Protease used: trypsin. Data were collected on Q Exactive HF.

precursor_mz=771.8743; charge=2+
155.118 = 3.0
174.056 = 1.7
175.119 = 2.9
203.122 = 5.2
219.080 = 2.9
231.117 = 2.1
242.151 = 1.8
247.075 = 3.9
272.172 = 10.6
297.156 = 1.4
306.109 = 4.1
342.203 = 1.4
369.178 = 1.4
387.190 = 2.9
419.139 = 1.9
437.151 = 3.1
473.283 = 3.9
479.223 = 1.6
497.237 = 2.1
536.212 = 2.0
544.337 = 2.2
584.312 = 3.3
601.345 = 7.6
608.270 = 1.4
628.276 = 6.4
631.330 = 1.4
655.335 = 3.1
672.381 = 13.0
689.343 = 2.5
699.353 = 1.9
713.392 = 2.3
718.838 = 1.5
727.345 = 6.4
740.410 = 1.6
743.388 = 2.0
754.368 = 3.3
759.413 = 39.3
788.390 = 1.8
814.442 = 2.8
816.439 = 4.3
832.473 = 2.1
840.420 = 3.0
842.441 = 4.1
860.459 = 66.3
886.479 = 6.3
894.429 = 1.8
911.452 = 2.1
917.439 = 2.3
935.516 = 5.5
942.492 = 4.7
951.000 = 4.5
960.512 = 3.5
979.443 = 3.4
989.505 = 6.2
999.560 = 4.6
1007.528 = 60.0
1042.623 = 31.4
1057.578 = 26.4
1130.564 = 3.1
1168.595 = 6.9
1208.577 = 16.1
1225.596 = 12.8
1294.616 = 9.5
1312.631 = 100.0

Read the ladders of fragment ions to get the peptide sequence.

The neutral mass of the precursor (m/z 771.8743, 2+) is 1541.734 Da.

y ladder, read from the C-terminal end, beginning with water plus a proton (19.018):
y1 175.119: +156.101 = R
y? 473.283: +298.164 = a gap that this step does not resolve
y? 601.345: +128.062 = Q
y? 672.381: +71.036 = A
y? 759.413: +87.032 = S
y? 860.459: +101.046 = T
y? 1007.528: +147.069 = F
y? 1225.596: +218.068 = possibly A + M(+15.99), or M + S (order not shown)
y? 1312.631: +87.035 = S
The whole peptide (MH+) lies 230.11 above the last y ion, matching possibly M + V (order not shown)

What the steps support is <230.11>S<218.068>FTSAQ<298.164>R; they leave the rest open.

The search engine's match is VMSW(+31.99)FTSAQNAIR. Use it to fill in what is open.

VM accounts for the 230.11 gap (calc. 230.109).
W(+31.99) accounts for the 218.068 gap (calc. 218.069).
NAI accounts for the 298.164 gap (calc. 298.164).
Its calculated mass is 1541.730 Da, and the precursor gives 1541.734.

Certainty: very likely, 90%
Ion assignments: 1312.631 y_11 | 860.459 y_8 | 1007.528 y_9 | 759.413 y_7 | 1208.577 y_10-NH3 | 672.381 y_6 | 1225.596 y_10 | 1294.616 y_11-H2O | 601.345 y_5 | 203.122 a_2 | 842.441 y_8-H2O | 306.109 internal-SW(+31.99) | 473.283 y_4 | 584.312 y_5-NH3 | 437.151 internal-MSW(+31.99) | 219.080 internal-MS | 175.119 y_1 | 231.117 b_2 | 419.139 internal-MSW(+31.99)-H2O